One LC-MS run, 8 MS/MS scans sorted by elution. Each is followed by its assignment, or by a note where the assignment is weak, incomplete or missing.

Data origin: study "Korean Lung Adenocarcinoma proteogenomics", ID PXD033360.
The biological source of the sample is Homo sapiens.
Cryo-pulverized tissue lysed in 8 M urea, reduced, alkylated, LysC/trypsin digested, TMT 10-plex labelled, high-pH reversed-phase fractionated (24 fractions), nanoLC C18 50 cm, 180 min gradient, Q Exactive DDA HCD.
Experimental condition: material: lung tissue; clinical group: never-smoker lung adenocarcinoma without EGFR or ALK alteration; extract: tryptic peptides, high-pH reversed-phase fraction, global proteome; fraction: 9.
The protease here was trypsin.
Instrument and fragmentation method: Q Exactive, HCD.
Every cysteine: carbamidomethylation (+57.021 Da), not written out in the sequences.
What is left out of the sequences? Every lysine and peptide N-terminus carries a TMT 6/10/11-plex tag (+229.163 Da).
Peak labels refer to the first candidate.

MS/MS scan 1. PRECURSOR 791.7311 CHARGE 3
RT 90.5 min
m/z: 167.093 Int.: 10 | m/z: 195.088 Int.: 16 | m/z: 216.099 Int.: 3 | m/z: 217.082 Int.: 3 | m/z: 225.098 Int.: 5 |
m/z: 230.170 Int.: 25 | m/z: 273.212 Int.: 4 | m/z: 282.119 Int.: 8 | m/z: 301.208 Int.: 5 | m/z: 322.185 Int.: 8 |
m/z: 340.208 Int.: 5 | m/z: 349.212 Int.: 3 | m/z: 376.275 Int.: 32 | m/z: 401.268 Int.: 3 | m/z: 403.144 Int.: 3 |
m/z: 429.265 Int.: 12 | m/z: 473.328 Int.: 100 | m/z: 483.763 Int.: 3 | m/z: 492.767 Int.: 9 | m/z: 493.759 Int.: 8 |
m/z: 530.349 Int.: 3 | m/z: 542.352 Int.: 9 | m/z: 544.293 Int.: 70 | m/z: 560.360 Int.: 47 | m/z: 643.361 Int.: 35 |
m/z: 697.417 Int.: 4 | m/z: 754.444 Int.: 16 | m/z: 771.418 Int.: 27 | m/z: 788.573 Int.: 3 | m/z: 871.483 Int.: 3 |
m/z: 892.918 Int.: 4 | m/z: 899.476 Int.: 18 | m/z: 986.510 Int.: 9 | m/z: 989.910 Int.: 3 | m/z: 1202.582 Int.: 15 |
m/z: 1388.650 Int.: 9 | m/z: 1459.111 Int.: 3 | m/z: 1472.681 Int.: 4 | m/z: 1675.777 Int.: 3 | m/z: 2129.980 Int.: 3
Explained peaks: y1+ +K (376.275), y2+ +P (473.328), y3+ +S (560.360), y4+ +H (697.417), y4++ (349.212), y5+ +G (754.444), y7++ +TE (492.767), b1+ +A (301.208), b2+ +Q (429.265), b3+ +D (544.293), b4+ +V (643.361), b5+ +Q (771.418), b6+ +Q (899.476), b7+ +S (986.510), b9+ +TD (1202.582), b11+ +AD (1388.650), y3-H2O+ (542.352), y4-H2O++ (340.208), y7-H2O++ (483.763), b12-NH3+ (1472.681), a1+ (273.212), a2+ (401.268), a6+ (871.483), int(GH-CO) (167.093), int(GH) (195.088), int(QS) (216.099), int(TD) (217.082), int(HS) (225.098), int(GHS) (282.119), int(TDAD) (403.144), intact tag (230.170)
Peptide: AQDVQQSTDADTEGHSPK via the M+1 peak (99%)

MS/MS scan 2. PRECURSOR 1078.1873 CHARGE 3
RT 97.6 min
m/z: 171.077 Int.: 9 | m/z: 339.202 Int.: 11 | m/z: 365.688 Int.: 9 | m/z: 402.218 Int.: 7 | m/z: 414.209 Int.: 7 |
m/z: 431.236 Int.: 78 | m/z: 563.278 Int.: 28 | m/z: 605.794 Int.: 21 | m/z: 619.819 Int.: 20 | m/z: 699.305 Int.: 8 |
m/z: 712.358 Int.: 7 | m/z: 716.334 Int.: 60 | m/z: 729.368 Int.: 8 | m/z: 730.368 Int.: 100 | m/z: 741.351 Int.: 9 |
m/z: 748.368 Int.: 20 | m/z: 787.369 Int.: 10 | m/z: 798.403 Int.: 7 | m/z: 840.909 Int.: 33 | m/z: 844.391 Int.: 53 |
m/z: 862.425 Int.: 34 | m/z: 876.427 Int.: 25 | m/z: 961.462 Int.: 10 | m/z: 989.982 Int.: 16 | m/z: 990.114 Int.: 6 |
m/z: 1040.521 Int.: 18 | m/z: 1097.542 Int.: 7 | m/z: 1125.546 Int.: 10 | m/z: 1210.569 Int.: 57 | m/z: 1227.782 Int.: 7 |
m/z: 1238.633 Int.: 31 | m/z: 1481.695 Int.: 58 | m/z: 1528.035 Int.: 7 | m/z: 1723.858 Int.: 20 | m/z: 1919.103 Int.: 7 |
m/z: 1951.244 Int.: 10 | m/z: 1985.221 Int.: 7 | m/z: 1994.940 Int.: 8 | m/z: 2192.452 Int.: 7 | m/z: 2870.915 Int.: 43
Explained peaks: y4+ (431.236), y7+ +P(+15.99)GD (716.334), y8+ +A (787.369), y9+ +G (844.391), y12+ +GPV (1097.542), y13+ +P(+15.99) (1210.569), y13++ (605.794), y16+ +P(+15.99)GT (1481.695), y16++ (741.351), b2+ +GD (402.218), b5+ +RGD (730.368), b5++ (365.688), b10+ (1125.546), b10++ (563.278), b11+ +L (1238.633), b11++ (619.819), b14++ +P(+15.99)GS (748.368), b16++ +QG (840.909), b17++ +A (876.427), b19++ +P(+15.99)G (961.462), y4-NH3+ (414.209), y7-NH3+ (699.305), b5-H2O+ (712.358), int(P(+15.99)G) (171.077), int(PAGL) (339.202)
Peptide: GDRGDP(+15.99)GPAGLP(+15.99)GSQGAP(+15.99)GTP(+15.99)GPVGAP(+15.99)GDAGQR (75%)

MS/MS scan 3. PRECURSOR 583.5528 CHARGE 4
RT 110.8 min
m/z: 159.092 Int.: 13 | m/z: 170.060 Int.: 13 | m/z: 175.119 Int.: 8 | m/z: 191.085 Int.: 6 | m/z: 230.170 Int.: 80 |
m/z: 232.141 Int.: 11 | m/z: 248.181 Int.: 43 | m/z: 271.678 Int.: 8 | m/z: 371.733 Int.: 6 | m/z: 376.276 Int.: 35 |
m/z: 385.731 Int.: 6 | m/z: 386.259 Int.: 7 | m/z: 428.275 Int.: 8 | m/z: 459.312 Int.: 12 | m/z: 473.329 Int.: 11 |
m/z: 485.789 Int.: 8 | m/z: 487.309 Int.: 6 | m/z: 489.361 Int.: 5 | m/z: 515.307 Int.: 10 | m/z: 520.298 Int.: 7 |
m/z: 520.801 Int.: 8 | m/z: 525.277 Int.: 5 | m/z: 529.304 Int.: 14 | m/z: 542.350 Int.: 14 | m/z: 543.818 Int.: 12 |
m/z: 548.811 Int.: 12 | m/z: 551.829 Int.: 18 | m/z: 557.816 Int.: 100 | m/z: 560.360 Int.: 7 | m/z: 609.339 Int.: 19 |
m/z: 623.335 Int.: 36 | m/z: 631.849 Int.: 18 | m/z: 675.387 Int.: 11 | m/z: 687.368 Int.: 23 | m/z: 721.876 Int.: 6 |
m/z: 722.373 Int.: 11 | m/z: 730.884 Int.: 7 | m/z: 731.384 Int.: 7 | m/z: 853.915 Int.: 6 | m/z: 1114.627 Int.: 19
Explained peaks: y1+ +K (376.276), b5++ (385.731), b7++ +IS (485.789), b8++ +S (529.304), b9+ +G (1114.627), b9++ (557.816), b10++ +M (623.335), b11++ +Q (687.368), b12++ +S (730.884), b14++ +MD (853.915), y2-CH4SO+ (459.312), y3-CH4SO+ (560.360), y4-CH4SO+ (675.387), b8-H2O++ (520.298), b9-H2O++ (548.811), b12-H2O++ (721.876), intact tag (230.170), b8-H2O++ 13C (520.801), b12-H2O++ 13C (722.373), b12++ 13C (731.384)
Peptide: GRPMVISSGMQSMDTM(+15.99)K via the M+1 peak (75%); GRPMVISSGMQSM(+15.99)DTMK via the M+1 peak (10%)
Same sequence; the site is what is uncertain.

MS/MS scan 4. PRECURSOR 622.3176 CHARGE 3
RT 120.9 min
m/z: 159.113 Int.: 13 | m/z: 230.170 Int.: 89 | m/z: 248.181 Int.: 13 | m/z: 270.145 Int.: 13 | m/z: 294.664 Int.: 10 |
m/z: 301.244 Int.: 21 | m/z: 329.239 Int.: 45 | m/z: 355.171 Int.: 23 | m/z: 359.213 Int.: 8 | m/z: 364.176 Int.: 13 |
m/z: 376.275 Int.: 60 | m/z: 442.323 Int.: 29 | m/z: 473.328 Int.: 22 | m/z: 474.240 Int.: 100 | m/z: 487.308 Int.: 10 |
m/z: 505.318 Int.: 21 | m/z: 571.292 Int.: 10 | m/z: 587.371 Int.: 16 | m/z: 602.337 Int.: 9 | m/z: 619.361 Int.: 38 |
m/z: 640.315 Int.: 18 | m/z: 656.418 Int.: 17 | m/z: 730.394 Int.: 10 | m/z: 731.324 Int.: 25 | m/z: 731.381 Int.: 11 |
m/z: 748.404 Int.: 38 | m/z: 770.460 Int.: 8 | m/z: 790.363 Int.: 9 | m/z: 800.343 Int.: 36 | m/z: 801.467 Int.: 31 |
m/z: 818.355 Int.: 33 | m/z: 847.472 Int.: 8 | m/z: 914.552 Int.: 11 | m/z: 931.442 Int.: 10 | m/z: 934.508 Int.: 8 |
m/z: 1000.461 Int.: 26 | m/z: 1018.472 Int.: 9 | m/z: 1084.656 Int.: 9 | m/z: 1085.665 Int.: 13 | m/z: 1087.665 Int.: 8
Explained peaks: y1+ +K (376.275), y2+ +E (505.318), y3+ +N (619.361), y4+ +E (748.404), y5+ +V (847.472), y6+ +S (934.508), b1+ +E (359.213), b2+ +D (474.240), b3+ +P (571.292), b4+ +C (731.324), b5+ +S (818.355), b6+ +L (931.442), b7+ +S (1018.472), y2-H2O+ (487.308), y3-NH3+ (602.337), y4-H2O+ (730.394), y4-NH3+ (731.381), b5-H2O+ (800.343), b7-H2O+ (1000.461), a5+ (790.363), intact tag (230.170)
Peptide: EDPCSLSVENEK (99%)

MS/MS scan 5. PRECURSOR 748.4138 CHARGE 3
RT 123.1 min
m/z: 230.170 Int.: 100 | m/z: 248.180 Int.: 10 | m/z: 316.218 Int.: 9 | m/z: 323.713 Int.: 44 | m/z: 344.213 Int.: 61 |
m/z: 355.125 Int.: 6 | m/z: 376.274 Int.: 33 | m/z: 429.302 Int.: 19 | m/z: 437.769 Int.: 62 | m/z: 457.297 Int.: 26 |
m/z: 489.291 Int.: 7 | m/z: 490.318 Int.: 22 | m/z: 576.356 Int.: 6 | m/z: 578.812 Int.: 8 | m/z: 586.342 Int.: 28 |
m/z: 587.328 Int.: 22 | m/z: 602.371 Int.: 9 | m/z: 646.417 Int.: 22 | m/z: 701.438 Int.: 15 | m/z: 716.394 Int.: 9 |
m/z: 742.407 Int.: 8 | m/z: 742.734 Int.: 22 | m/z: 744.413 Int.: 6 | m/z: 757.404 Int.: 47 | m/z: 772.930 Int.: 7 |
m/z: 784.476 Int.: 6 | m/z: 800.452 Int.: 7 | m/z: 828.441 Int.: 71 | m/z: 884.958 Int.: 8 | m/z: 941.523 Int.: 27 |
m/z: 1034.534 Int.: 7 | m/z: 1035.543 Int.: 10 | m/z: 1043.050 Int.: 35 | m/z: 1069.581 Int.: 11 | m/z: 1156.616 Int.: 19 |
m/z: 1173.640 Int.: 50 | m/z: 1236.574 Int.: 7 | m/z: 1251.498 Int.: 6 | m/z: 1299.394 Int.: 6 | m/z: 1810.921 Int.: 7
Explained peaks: y1+ +K (376.274), y2+ +N (490.318), y3+ +R (646.417), y3++ (323.713), y5++ +LD (437.769), y8+ +PSD (1173.640), y8++ (587.328), b1+ +N (344.213), b2+ +L (457.297), b3+ +E (586.342), b5+ +NG (757.404), b6+ +A (828.441), b7+ +L (941.523), b8+ +Q (1069.581), y4-NH3+ (744.413), y8-NH3+ (1156.616), y8-NH3++ (578.812), y14-NH3++ (884.958), a1+ (316.218), a2+ (429.302), parent-NH3+++ (742.407), intact tag (230.170)
Peptide: NLENGALQPSDLDRNK via the M+1 peak (99%)

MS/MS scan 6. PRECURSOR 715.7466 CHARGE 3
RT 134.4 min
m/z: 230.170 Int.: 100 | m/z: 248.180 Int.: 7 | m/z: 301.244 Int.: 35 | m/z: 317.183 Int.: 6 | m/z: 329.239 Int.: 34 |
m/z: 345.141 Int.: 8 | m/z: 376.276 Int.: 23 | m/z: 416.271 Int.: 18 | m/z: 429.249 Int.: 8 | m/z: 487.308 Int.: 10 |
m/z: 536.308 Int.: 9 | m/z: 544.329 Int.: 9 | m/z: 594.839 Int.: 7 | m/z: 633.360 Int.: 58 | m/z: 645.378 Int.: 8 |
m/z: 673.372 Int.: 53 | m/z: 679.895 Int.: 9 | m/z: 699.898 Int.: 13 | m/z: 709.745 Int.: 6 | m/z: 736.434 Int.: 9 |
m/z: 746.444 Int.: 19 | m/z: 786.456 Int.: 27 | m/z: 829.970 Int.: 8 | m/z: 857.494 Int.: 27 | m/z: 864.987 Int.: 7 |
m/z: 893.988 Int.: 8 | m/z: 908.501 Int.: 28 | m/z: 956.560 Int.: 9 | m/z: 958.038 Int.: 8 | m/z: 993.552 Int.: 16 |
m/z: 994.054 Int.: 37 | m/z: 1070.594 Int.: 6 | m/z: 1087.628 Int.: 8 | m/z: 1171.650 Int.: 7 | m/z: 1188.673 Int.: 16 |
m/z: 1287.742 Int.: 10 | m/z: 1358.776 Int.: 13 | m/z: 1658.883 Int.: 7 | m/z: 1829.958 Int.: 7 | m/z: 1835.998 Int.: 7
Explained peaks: y1+ +K (376.276), y2+ +C (536.308), y3+ +P (633.360), y3++ (317.183), y4+ +L (746.444), y8+ (1087.628), y9+ +T (1188.673), y9++ (594.839), y10+ +V (1287.742), y11+ +A (1358.776), y11++ (679.895), y12++ +I (736.434), y15++ +AGE (864.987), y16++ +S (908.501), b1+ +V (329.239), b2+ +S (416.271), b3+ +A (487.308), b4+ +G (544.329), b5+ +E (673.372), b6+ +I (786.456), b7+ +A (857.494), b8+ +V (956.560), b13++ (699.898), y8-NH3+ (1070.594), y9-NH3+ (1171.650), a1+ (301.244), a5+ (645.378), parent-NH3+++ (709.745), int(SAGE) (345.141), intact tag (230.170)
Peptide: VSAGEIAVTGAGRLPCK via the M+1 peak (99%)

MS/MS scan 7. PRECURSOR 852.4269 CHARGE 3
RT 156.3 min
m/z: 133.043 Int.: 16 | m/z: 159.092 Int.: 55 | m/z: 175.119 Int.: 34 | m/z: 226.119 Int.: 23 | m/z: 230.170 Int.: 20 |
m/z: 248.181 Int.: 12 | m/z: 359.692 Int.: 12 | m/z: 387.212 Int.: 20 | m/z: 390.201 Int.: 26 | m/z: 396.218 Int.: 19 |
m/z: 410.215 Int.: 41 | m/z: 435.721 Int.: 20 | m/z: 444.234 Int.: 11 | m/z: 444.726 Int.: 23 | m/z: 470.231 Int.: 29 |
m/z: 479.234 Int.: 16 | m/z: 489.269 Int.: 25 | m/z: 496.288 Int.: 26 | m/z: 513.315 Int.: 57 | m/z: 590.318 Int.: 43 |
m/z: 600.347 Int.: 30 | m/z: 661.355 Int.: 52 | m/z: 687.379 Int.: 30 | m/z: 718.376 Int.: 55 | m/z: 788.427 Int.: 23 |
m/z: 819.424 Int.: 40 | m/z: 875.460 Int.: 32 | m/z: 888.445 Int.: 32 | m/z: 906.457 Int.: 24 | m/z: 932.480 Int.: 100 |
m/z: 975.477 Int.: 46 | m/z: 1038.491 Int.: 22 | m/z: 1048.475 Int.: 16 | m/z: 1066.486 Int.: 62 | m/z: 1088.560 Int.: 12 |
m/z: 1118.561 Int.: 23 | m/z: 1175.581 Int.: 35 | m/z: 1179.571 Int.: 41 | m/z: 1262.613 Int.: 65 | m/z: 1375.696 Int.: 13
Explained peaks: y1+ +R (175.119), y4+ +PQL (513.315), y5+ +S (600.347), y6+ +S (687.379), y7+ +T (788.427), y8+ +S (875.460), y9+ +G (932.480), y10+ +W (1118.561), y11+ +G (1175.581), y12+ +S (1262.613), y13+ +I (1375.696), b1+ +C (390.201), b2+ +V (489.269), b3+ +T (590.318), b4+ +A (661.355), b5+ +G (718.376), b6+ +T (819.424), b7+ +S (906.457), b8+ +C (1066.486), b9+ +L (1179.571), y4-NH3+ (496.288), b7-H2O+ (888.445), b8-H2O+ (1048.475), a8+ (1038.491), int(PQ) (226.119), C(cam) immonium (133.043), W immonium (159.092), intact tag (230.170)
Peptide: CVTAGTSCLISGWGSTSSPQLR via the M+1 peak (99%)

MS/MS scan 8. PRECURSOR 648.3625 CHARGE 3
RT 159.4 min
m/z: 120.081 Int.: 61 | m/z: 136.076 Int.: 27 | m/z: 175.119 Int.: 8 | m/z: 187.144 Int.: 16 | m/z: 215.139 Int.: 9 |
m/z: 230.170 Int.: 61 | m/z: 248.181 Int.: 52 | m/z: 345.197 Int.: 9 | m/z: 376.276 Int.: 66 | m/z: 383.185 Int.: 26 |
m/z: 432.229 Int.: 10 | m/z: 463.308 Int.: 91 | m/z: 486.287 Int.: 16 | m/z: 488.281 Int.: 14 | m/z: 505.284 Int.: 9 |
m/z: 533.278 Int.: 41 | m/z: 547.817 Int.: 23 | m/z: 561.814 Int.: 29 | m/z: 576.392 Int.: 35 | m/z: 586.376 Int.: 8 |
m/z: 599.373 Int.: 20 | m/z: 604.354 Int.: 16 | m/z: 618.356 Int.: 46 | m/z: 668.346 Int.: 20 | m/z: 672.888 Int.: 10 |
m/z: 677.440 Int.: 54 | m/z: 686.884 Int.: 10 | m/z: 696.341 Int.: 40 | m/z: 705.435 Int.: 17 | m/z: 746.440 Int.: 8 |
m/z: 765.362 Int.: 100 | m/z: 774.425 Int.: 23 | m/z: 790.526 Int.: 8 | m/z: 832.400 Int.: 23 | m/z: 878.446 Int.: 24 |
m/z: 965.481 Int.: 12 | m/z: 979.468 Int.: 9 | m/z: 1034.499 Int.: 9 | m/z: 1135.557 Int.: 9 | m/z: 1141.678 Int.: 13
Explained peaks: y1+ +K (376.276), y2+ +S (463.308), y3+ +L (576.392), y4+ +T (677.440), y5+ +L (790.526), b1+ +D (345.197), b2+ +S (432.229), b3+ +T (533.278), b4+ +Y (696.341), b5+ +S(-18.01) (765.362), b6+ +L (878.446), b7+ +S (965.481), b8-H2O+ (1034.499), b9-H2O+ (1135.557), a3+ (505.284), a4+ (668.346), int(TL-CO) (187.144), int(TL) (215.139), Y immonium (136.076), intact tag (230.170)
Peptide: DSTYS(-18.01)LSSTLTLSK (90%)